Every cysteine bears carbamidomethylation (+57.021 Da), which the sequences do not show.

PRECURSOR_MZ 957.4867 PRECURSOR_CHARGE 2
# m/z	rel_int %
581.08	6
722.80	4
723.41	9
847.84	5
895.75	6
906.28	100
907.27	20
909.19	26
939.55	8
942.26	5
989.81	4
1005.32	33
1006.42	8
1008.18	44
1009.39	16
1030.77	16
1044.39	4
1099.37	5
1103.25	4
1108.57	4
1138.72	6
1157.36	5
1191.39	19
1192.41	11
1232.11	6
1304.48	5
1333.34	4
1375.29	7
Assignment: DLFYALWVPDLFMQR
Certainty: probable
Lower-ranked matches: none found
Mods: none; Mass error: +2.2 ppm; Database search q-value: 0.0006; Measured neutral mass: 1912.959 Da
Assignments: y4 (581.08), y7 (906.28), y7 M+1 (907.27), b7 (909.19), y8 (1005.32), y8 M+1 (1006.42), b8 (1008.18), y9 (1191.39), y9 M+1 (1192.41), y10 (1304.48)

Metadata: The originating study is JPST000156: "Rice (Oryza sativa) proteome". The sample under study is from Oryza sativa. Experimental condition: material: undifferentiated cultured cells; extract: tryptic digest. Enzymatic digestion was performed using trypsin. Instrument = LTQ Orbitrap. Fragment tolerance: 0.5 m/z.